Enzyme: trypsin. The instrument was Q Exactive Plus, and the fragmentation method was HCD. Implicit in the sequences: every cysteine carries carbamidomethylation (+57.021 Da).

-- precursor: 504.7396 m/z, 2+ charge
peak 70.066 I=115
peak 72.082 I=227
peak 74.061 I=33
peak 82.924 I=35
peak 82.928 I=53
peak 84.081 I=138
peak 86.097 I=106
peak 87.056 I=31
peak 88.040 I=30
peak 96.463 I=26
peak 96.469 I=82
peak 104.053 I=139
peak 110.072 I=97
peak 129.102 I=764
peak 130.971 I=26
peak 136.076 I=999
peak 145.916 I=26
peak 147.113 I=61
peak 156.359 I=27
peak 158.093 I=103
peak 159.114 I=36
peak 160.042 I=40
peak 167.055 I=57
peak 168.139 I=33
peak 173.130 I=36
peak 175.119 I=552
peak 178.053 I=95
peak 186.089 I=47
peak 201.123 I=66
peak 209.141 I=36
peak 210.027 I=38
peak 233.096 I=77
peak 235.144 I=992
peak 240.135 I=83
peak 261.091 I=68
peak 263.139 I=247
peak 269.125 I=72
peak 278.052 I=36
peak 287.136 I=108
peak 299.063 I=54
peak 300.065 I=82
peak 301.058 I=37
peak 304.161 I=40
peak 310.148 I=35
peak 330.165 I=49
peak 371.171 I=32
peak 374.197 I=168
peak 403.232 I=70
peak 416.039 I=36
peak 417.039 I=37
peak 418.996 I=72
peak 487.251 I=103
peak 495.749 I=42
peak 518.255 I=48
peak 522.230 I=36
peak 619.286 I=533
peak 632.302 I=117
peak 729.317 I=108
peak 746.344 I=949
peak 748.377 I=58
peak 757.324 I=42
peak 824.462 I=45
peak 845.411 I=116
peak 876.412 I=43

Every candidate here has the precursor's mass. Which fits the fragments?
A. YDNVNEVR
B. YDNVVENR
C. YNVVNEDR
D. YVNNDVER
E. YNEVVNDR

Select D (YVNNDVER).

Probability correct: 0.99
Peaks accounted for: 136.08 [Y immonium] | 235.14 [a2] | 746.34 [y6] | 175.12 [y1] | 263.14 [b2] | 72.08 [V immonium] | 632.30 [y5] | 845.41 [y7] | 729.32 [y6-NH3] | 287.14 [y2-NH3] | 158.09 [y1-NH3] | 403.23 [y3] | 518.26 [y4] | 304.16 [y2] | 87.06 [N immonium] | 88.04 [D immonium]